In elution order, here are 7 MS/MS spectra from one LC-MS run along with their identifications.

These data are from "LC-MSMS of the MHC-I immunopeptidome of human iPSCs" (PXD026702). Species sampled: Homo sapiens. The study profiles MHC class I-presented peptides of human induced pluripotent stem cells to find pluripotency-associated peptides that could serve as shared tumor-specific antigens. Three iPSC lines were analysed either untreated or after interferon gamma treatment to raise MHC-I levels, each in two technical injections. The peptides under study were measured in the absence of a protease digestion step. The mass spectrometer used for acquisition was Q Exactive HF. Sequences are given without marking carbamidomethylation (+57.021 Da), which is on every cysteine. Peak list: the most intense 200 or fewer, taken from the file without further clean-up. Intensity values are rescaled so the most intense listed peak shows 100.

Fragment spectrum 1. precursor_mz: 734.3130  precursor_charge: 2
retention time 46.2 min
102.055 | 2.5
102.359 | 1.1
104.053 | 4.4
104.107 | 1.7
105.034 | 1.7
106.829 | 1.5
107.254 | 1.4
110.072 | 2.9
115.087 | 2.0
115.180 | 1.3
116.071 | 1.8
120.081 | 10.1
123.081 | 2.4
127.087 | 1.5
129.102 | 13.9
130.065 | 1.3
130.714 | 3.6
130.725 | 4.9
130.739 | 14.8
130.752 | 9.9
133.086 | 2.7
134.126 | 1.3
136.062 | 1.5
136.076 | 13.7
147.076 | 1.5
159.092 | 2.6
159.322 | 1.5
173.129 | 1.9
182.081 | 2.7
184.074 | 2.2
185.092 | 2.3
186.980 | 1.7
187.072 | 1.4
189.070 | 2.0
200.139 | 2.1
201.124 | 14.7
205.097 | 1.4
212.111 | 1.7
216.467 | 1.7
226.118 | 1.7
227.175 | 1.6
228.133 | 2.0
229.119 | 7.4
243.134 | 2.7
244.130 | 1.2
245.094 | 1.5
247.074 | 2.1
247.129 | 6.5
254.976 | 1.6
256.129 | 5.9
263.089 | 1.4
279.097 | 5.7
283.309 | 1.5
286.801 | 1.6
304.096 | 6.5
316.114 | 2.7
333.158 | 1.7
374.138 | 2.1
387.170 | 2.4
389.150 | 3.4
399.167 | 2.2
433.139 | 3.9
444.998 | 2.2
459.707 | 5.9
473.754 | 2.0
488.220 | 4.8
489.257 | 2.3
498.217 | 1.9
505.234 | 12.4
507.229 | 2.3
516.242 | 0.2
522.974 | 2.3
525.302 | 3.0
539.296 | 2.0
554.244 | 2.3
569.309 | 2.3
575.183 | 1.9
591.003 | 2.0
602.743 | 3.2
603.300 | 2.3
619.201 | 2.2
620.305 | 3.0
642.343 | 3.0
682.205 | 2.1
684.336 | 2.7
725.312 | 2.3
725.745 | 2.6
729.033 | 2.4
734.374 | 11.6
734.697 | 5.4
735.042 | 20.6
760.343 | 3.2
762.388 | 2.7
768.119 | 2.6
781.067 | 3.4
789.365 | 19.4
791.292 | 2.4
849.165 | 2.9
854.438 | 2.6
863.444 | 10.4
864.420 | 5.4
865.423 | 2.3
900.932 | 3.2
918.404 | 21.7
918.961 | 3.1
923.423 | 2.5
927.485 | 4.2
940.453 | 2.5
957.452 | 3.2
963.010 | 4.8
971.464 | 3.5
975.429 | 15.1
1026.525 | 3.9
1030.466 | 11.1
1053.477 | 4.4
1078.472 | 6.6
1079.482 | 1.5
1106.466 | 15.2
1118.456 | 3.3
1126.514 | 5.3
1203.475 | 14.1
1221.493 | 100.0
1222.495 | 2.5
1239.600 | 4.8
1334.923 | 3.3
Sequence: FGQRNGEEGMDID
Assignment confidence: high, 99%
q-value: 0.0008
Precursor neutral mass: 1466.611 Da
What each peak is: b11 (1221.493) | b8 (918.404) | b7 (789.365) | b10 (1106.466) | b9 (975.429) | b11-H2O (1203.475) | F immonium (120.081) | y2-H2O (229.119) | a10 (1078.472) | y2 (247.129) | int. GMD (304.096) | b8^2 (459.707) | b9^2 (488.220) | M immonium (104.053) | int. EGMD (433.139) | b11-NH3^2 (602.743) | int. GEE (316.114) | b11 iso1 (1222.495) | E immonium (102.055) | p-H2O^2 (725.312) | b5 (603.300) | b4 (489.257) | int. MD (247.074) | int. GM (189.070) | b3 (333.158) | a10 iso1 (1079.482) | int. GE (187.072) | b2 (205.097)

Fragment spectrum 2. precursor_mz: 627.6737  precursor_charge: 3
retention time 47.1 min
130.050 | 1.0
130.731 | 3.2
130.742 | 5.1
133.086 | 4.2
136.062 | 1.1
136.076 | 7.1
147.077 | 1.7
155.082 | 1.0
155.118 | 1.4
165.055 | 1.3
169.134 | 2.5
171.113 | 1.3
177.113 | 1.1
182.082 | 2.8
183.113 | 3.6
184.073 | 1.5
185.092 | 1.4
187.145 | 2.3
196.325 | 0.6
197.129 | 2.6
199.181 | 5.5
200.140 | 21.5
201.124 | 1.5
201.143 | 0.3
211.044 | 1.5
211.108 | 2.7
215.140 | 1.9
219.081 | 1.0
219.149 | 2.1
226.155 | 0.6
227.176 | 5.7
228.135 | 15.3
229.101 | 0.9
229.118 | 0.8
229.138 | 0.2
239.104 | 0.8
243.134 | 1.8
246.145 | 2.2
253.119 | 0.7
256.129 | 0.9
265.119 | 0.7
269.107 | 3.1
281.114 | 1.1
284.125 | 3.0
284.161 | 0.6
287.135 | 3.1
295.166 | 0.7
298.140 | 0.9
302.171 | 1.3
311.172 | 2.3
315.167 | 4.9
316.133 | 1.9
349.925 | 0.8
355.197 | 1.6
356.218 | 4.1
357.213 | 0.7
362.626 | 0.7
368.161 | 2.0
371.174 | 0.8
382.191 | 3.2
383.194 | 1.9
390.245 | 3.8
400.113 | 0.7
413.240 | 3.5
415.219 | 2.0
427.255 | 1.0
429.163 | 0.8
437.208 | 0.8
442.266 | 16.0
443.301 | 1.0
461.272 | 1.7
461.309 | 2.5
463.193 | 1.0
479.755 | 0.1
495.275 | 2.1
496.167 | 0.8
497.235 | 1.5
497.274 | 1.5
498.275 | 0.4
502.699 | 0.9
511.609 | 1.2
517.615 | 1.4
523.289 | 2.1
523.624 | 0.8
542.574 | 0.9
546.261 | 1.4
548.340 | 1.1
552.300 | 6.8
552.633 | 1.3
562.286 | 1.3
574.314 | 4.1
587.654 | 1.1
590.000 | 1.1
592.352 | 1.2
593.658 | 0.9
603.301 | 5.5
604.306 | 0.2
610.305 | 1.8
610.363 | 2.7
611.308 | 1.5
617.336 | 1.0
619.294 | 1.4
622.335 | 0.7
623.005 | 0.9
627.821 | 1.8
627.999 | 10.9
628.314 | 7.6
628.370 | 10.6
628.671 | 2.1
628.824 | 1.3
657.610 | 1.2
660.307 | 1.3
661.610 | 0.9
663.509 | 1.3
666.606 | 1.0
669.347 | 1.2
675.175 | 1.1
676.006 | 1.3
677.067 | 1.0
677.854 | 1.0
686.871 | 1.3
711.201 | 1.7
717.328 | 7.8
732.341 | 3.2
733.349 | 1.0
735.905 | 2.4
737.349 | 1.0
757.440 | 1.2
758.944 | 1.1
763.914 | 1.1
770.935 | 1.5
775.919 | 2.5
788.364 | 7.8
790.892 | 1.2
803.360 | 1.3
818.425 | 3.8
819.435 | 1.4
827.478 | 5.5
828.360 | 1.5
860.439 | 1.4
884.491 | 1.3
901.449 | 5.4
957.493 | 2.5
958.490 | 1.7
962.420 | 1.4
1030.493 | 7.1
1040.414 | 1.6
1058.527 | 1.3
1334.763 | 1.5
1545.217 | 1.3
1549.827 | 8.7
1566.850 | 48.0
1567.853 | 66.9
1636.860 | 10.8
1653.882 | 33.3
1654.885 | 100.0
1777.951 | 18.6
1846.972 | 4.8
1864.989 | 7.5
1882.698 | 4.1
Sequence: NLSPVGRVTPKEWRNQ
Assignment confidence: high, 99%
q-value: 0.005
Precursor neutral mass: 1879.999 Da
What each peak is: y13 iso1 (1567.853) | y13 (1566.850) | y14 (1653.882) | a2 (200.140) | b2 (228.135) | y14-NH3 (1636.860) | y13-NH3 (1549.827) | y4 (603.301) | b3 (315.167) | y5 (732.341) | int. PVGRVT (610.363) | b2-NH3 (211.108) | y7 (957.493) | y7 iso1 (958.490) | y1 (147.077) | int. PKE (355.197) | y6 (860.439) | y1-NH3 (130.050) | y5 iso1 (733.349) | b3-NH3 (298.140) | int. SPV (284.161) | a2 iso1 (201.143) | b2 iso1 (229.138) | y4 iso1 (604.306)

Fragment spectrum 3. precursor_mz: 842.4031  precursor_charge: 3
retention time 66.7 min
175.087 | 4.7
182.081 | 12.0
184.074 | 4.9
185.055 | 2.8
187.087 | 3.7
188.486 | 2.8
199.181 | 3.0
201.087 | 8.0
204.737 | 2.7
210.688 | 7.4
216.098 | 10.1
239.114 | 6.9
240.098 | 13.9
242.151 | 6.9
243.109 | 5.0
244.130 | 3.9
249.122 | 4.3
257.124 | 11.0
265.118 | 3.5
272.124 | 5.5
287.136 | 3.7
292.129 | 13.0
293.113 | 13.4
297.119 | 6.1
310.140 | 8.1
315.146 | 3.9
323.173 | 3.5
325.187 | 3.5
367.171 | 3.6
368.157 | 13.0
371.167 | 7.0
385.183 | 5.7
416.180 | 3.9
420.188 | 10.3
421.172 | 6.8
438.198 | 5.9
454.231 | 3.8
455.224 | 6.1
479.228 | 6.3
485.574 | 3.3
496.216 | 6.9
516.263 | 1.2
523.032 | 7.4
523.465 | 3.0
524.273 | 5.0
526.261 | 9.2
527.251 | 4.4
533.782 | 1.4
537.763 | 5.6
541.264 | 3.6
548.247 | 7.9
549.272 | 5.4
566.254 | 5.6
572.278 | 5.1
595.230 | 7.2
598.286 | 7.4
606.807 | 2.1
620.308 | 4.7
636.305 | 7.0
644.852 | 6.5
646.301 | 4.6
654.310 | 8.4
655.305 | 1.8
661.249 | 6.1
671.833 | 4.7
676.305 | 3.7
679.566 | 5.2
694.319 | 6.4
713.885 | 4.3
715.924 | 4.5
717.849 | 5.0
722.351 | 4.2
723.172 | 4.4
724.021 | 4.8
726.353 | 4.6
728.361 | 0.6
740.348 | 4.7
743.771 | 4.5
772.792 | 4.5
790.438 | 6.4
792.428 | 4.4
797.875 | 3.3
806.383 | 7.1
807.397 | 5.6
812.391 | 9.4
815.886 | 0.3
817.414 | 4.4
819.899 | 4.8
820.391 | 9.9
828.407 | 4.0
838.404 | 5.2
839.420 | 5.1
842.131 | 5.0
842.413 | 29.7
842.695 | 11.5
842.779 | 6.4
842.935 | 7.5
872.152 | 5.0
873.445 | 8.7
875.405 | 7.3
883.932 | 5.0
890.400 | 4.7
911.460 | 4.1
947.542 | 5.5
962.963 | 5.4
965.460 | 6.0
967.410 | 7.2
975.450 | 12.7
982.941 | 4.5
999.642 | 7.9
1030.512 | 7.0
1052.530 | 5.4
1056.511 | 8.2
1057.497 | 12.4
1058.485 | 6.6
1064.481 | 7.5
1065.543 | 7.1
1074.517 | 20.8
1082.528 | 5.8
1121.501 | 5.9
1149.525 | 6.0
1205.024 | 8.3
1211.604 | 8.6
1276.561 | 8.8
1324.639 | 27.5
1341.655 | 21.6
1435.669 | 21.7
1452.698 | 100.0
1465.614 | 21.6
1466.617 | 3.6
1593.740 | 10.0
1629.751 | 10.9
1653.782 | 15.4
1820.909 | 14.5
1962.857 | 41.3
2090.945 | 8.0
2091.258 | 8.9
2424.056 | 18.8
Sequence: SNGPVASAQYVSQAEASALQQQQY
Assignment confidence: high, 99%
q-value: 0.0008
Precursor neutral mass: 2524.187 Da
What each peak is: b11 (1074.517) | y2-NH3 (293.113) | y2-H2O (292.129) | b10 (975.450) | b11-NH3 (1057.497) | y1 (182.081) | b17-H2O (1629.751) | y3-H2O (420.188) | b9 (812.391) | b6 (526.261) | b11-H2O (1056.511) | y2 (310.140) | y4-H2O (548.247) | y3-NH3 (421.172) | y5 (694.319) | b5 (455.224) | y8 (965.460) | y3 (438.198) | y6 (807.397) | y4 (566.254) | b2-H2O (184.074) | b2-NH3 (185.055)

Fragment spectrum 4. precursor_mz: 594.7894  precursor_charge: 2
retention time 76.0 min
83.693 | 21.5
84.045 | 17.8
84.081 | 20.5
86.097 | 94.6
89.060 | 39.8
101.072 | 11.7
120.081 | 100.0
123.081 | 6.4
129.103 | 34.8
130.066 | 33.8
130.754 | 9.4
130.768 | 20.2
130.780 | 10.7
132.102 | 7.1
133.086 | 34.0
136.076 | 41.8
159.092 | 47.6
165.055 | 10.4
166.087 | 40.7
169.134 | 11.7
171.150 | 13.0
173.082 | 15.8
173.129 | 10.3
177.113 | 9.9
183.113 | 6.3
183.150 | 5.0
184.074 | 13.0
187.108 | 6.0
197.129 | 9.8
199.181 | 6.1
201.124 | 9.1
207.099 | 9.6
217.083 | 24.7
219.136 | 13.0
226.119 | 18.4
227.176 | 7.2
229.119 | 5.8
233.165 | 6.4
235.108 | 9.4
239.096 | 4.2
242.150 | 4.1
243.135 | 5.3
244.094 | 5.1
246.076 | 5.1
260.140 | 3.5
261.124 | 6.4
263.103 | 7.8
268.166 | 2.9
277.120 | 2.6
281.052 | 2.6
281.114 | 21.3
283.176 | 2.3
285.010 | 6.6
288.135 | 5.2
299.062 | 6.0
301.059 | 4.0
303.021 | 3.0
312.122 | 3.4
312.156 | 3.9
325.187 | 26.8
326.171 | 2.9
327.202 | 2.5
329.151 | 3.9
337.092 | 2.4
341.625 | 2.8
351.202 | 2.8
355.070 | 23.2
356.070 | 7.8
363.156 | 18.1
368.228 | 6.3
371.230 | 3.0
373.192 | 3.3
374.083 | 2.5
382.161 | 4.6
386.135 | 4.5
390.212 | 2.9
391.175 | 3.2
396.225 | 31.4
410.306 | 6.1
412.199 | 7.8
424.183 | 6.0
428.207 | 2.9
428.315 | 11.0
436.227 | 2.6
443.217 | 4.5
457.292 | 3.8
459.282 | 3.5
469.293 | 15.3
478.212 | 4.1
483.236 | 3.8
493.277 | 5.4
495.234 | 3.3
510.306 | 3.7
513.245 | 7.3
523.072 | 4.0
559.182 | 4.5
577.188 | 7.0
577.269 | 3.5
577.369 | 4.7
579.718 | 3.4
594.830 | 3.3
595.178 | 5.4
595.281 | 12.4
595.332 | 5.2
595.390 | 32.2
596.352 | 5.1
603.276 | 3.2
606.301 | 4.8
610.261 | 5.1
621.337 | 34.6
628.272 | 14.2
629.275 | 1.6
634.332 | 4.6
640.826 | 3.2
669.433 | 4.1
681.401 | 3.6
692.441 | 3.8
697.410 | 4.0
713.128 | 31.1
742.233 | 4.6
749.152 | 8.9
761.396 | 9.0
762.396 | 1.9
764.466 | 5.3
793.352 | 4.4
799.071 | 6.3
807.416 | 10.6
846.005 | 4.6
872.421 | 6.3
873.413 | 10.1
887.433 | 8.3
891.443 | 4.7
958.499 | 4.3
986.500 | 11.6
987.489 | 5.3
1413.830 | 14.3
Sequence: PVQAPQWTDF
Assignment confidence: high, 99%
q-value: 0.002
Precursor neutral mass: 1187.564 Da
What each peak is: F immonium (120.081) | W immonium (159.092) | y1 (166.087) | b6 (621.337) | b4 (396.225) | b3 (325.187) | y2 (281.114) | Q-NH3 immonium (84.045) | int. PQWTD (628.272) | Q immonium (101.072) | a2 (169.134) | b7 (807.416) | b2 (197.129) | int. PQW (412.199) | y2-H2O (263.103) | int. PQWT (513.245) | a4 (368.228) | b5 (493.277) | b8-NH3 (891.443) | y3 (382.161) | y6 (793.352) | int. APQW (483.236) | int. PQWTD iso1 (629.275)

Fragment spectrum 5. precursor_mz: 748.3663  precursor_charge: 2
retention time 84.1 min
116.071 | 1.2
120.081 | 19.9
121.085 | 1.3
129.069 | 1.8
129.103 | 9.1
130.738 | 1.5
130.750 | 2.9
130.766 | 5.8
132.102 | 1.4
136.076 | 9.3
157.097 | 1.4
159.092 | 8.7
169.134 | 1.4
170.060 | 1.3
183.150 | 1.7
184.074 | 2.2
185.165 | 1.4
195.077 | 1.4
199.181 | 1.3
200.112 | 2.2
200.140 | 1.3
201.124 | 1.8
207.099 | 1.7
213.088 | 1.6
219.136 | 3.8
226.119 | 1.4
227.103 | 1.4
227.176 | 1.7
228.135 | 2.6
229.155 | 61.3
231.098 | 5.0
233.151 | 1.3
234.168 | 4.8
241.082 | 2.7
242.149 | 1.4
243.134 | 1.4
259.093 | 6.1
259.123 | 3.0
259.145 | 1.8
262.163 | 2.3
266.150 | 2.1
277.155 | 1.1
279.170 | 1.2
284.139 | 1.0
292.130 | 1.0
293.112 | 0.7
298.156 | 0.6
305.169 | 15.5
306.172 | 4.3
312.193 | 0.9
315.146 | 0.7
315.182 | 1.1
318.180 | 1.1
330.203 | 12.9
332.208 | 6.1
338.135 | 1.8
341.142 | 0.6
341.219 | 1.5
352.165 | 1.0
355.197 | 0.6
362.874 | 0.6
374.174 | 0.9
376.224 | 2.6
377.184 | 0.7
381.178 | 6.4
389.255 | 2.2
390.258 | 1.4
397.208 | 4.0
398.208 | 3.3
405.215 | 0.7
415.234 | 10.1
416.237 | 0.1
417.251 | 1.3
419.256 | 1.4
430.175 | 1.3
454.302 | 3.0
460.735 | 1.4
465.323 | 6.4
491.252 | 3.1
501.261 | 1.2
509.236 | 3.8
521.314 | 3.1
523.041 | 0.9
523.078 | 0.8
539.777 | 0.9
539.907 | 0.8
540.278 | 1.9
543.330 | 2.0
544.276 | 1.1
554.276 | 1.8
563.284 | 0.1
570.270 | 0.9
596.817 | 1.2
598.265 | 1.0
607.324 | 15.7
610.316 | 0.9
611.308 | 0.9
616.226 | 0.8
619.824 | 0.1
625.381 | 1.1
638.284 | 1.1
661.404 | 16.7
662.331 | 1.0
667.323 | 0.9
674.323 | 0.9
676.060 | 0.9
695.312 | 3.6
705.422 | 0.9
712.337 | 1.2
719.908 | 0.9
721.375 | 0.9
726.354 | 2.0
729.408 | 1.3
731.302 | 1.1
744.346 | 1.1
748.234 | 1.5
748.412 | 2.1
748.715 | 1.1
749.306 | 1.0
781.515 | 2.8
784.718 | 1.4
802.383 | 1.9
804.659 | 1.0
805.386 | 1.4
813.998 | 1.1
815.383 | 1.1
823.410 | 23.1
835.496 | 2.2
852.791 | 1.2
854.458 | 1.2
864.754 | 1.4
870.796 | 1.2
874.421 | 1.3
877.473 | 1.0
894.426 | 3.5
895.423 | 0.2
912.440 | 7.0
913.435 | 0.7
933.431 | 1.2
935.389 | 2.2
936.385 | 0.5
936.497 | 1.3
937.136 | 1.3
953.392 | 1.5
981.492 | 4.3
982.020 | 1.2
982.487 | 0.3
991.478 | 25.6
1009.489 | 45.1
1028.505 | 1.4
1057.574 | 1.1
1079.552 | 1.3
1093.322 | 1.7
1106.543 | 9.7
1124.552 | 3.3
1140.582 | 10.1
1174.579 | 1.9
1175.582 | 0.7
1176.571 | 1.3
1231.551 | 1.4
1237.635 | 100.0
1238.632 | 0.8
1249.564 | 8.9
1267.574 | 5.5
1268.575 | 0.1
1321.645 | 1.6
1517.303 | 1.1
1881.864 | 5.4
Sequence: EEPPADQWKWPI
Assignment confidence: high, 99%
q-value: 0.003
Precursor neutral mass: 1494.718 Da
What each peak is: y10 (1237.635) | y2 (229.155) | y9 (1140.582) | y3 (415.234) | b10-H2O (1249.564) | W immonium (159.092) | int. PPAD (381.178) | b2 (259.093) | b10 (1267.574) | a2 (231.098) | int. PPADQ (509.236) | int. PPADQW (695.312) | b2-H2O (241.082) | b8-H2O (935.389) | int. PPA (266.150) | int. PADQWK (726.354) | y4 (543.330) | b3-H2O (338.135) | b8 (953.392) | y1 (132.102) | y5 (729.408) | int. DQW (430.175) | int. WKW (501.261) | int. PADQW (598.265) | y10-H2O^2 (610.316) | y10 iso1 (1238.632) | b8-H2O iso1 (936.385) | b10 iso1 (1268.575) | y3 iso1 (416.237)

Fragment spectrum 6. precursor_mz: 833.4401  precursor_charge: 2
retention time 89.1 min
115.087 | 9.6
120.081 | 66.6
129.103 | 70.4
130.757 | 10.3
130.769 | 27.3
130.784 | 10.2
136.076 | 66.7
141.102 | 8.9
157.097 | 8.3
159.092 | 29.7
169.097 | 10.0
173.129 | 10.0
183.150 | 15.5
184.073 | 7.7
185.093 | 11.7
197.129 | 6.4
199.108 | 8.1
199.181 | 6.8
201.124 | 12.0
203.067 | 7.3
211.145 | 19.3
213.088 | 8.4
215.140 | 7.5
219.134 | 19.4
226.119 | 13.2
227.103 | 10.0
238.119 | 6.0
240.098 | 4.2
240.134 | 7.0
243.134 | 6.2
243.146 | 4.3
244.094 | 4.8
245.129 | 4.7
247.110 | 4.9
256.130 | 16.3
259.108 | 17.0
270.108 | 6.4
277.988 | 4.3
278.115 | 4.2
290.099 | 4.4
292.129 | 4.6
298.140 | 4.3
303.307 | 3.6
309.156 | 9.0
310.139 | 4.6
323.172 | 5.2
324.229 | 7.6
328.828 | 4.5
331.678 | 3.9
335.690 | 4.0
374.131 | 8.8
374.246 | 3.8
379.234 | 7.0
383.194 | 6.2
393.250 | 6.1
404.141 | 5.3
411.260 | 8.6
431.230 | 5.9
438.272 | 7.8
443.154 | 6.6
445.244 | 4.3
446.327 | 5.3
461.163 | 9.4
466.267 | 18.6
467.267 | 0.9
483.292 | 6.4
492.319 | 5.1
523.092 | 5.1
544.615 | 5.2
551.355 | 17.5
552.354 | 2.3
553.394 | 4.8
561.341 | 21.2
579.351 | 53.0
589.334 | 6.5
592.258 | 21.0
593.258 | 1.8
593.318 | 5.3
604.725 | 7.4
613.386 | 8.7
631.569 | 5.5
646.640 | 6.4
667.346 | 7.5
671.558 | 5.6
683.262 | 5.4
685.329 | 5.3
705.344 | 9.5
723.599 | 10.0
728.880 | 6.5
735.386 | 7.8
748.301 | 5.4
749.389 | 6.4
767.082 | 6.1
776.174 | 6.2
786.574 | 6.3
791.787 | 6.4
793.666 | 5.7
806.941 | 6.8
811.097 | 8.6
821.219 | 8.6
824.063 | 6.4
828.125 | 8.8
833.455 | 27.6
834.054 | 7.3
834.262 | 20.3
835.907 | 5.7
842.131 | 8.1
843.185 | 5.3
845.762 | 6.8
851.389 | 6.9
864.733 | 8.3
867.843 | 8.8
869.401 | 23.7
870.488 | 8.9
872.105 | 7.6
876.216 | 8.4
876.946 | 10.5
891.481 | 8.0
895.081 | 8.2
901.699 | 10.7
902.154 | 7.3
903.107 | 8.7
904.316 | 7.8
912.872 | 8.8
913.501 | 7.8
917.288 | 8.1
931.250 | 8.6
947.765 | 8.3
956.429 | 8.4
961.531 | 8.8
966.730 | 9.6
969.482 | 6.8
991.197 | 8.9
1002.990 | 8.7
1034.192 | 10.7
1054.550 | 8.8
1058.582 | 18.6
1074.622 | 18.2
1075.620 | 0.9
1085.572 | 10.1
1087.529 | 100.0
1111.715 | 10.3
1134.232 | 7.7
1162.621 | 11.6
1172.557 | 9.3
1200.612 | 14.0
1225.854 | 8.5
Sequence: SPAPLLPGDLLGGGSDSI
Assignment confidence: fairly high, 90%
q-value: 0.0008
Precursor neutral mass: 1664.866 Da
What each peak is: y12 (1087.529) | b6 (579.351) | b6-H2O (561.341) | y7 (592.258) | y2 (219.134) | b5 (466.267) | b11 (1074.622) | a6 (551.355) | b3 (256.130) | y13 (1200.612) | y2-H2O (201.124) | b2 (185.093) | y8 (705.344) | b10 (961.531) | a2 (157.097) | a5 (438.272) | int. PLL (324.229) | int. PAPL (379.234) | int. PGD (270.108) | int. LPGD (383.194) | b3-H2O (238.119) | int. PAPLL (492.319) | int. SDS (290.099) | a6 iso1 (552.354) | y7 iso1 (593.258) | b11 iso1 (1075.620) | b5 iso1 (467.267)

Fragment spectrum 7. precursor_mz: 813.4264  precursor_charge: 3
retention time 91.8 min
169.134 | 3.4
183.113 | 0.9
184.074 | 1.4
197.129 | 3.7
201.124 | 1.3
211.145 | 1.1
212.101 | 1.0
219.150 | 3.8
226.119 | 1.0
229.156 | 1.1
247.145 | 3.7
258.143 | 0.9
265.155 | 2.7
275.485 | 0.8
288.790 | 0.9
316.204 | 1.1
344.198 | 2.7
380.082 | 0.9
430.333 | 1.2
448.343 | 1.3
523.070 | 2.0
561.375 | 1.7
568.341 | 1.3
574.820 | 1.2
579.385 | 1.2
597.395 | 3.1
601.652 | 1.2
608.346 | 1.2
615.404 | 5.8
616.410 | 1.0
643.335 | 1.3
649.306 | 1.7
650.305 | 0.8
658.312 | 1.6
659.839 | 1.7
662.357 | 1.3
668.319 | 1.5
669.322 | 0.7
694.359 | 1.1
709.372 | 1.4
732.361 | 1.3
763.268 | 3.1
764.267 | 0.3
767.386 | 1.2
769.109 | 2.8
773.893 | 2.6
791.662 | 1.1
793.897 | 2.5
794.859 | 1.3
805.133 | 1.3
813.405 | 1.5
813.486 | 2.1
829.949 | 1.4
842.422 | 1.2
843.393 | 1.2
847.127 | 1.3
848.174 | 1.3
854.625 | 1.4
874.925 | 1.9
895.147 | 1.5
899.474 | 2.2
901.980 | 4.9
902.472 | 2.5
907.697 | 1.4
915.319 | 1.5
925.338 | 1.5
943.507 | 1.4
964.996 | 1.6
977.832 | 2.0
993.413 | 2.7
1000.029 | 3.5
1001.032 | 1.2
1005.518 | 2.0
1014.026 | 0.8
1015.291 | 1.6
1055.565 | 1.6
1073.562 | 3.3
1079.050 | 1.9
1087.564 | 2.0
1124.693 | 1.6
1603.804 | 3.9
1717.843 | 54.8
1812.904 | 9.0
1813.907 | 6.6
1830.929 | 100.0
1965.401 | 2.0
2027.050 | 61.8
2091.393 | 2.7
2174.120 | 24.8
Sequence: [Acetyl]-MHQQKRQPELVEGNLPVFVF
Assignment confidence: fairly high, 90%
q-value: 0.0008
Precursor neutral mass: 2437.257 Da
What each peak is: b15 (1830.929) | b17 (2027.050) | b14 (1717.843) | b18 (2174.120) | b15-H2O (1812.904) | b15-H2O iso1 (1813.907) | b13 (1603.804) | y2-H2O (247.145) | int. PV (197.129) | int. PV-CO (169.134) | y2 (265.155) | int. PVF (344.198) | b12^2 (773.893) | b13-NH3^2 (793.897) | b17-NH3^2 (1005.518) | b18^2 (1087.564) | b18-NH3^2 (1079.050) | b10^2 (659.839) | b11^2 (709.372) | y5 (608.346) | int. LP (211.145) | int. QP (226.119) | b17^2 (1014.026)